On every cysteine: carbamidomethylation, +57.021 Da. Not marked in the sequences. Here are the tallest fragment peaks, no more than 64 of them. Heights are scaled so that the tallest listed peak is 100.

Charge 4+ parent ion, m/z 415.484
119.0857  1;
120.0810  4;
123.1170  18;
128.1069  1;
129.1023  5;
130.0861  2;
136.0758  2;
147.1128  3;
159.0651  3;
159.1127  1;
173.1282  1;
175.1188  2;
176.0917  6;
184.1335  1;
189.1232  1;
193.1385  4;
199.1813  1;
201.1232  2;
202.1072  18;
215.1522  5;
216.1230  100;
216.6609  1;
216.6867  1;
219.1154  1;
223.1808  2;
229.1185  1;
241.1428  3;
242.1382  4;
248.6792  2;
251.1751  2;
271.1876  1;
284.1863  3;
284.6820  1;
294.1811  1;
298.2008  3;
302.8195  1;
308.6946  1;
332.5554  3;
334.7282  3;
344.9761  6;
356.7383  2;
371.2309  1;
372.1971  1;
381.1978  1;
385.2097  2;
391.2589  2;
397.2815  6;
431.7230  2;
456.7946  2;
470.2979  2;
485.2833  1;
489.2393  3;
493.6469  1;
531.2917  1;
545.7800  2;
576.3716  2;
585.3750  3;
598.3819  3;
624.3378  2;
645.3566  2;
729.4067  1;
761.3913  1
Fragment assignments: y1 +K 147.1128, y2 +F 294.1811, y5 +TTQ 624.3378, y6 +H 761.3913, y6^2+ 381.1978, y7^2+ +T 431.7230, y8^2+ +D 489.2393, y9^2+ +L 545.7800, b3 +LKE 371.2309, b4 +V 470.2979, y1-H2O 129.1023, y1-NH3 130.0861, y6-H2O^2+ 372.1971, Imm-F 120.0810
What it could be:
#1 LKEVVLDTHTTQFK | highly likely
Molecular formula: C75H123N19O23
Intensity explained: 11%
Backbone bonds with an ion: 9 of 13
Measured neutral mass: 1657.907 Da
Order not fixed by the main ion series: L1-E3, T10-Q12

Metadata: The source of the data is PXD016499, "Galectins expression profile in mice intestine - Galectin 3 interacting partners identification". Sample from Mus musculus. Protein digestion was performed with trypsin. Fragmentation | HCD.